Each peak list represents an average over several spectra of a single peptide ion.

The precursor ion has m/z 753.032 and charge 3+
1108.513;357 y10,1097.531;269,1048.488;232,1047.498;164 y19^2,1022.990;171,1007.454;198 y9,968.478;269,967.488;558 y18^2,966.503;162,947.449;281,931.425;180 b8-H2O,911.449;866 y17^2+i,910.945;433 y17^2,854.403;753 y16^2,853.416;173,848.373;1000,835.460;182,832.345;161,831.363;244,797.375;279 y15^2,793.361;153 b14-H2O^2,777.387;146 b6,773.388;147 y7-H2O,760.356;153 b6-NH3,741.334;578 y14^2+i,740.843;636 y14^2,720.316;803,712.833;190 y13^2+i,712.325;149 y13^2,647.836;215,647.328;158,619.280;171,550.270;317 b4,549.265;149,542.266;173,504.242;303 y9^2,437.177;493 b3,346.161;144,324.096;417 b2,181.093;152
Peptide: YC(cam)LLNLGDSITTDHISYSGK
Estimated confidence: strong, 90%
PTMs: carbamidomethylation on C2
Matched intensity: 59%
Bond coverage: 9 of 19

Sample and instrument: Source species: Zea mays. MS2 fragmentation method: CID.